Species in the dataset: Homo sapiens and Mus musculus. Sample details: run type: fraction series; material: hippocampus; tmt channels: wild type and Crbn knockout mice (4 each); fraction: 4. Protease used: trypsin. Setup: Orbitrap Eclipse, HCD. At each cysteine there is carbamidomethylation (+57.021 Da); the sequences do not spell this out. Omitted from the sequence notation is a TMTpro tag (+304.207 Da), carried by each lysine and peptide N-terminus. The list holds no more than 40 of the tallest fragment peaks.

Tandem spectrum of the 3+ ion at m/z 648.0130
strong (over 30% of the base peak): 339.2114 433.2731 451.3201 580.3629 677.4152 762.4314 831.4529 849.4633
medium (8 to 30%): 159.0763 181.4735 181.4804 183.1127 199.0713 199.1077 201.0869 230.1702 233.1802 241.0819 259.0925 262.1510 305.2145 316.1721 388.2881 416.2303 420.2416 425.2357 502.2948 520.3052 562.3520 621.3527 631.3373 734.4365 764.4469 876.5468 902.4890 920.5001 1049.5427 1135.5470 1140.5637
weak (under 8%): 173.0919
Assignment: QSELSAEESPEK (0.99)
Elemental formula: C70[13C]14H138N16[15N]4O31
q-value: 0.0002
Order not fixed by the main ion series: E3-L4
Peak identities: 159.0763: int. SA, 173.0919: int. AE-CO, 201.0869: int. AE, 241.0819: int. EE-H2O, 259.0925: int. EE, 305.2145: cleaved tag, 339.2114: y3²⁺, 433.2731: b1, 451.3201: y1, 502.2948: b2-H2O, 520.3052: b2, 562.3520: y2-H2O, 580.3629: y2, 621.3527: a3, 631.3373: b3-H2O, 677.4152: y3, 734.4365: a4, 762.4314: b4, 764.4469: y4, 831.4529: b5-H2O, 849.4633: b5, 902.4890: b6-H2O, 920.5001: b6, 1049.5427: b7